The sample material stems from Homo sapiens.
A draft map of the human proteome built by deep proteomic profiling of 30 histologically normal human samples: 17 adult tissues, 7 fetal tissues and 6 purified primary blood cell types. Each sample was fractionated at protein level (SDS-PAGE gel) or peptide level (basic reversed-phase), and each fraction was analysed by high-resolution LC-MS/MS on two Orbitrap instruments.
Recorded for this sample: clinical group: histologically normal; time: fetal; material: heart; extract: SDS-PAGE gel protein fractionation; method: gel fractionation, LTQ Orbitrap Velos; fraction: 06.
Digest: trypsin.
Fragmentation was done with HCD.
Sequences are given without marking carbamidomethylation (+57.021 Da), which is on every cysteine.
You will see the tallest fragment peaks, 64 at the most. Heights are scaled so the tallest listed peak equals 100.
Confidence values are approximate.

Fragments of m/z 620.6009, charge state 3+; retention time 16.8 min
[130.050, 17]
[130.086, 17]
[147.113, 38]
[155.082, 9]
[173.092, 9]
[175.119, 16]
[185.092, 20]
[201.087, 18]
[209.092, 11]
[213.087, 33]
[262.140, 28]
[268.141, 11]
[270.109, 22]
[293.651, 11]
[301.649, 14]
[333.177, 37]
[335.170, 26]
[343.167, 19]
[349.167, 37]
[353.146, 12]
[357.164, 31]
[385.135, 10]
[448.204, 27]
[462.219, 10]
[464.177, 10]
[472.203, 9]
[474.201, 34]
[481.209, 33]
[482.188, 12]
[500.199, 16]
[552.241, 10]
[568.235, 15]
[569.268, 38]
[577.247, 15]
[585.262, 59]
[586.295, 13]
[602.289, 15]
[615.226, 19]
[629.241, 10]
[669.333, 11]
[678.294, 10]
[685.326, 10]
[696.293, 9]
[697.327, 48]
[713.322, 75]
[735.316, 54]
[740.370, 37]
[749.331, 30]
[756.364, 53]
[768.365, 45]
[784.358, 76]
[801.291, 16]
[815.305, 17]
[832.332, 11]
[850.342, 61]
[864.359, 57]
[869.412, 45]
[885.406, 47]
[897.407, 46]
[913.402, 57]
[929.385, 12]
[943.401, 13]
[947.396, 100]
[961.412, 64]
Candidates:
- [+42.0106]-QREEQAEPDGTEDADK - 99%
Monoisotopic mass: 1858.7817 Da; Mass error: -0.4 ppm; Explained intensity: 56%; Cleavages seen: 12 of 15; From protein: Myosin-6 (MYH6, P13533); Position in protein: 369-384; Order taken from the database: Q1-E4
Peak identities:
947.396 → y9
784.358 → b6
713.322 → b5
850.342 → y8
585.262 → b4
913.402 → b7
735.316 → y7
756.364 → a6
885.406 → a7
147.113 → y1
333.177 → y3
474.201 → y9²⁺
213.087 → internal PD
357.164 → b5²⁺
262.140 → y2
448.204 → y4
270.109 → internal PDG
185.092 → internal PD-CO
615.226 → internal PDGTED
201.087 → internal AE
130.086 → y1-NH3
500.199 → internal PDGTE
568.235 → b4-NH3
577.247 → y5
929.385 → y9-H2O
832.332 → y8-H2O
685.326 → a5
678.294 → y6
173.092 → internal AE-CO
696.293 → b5-NH3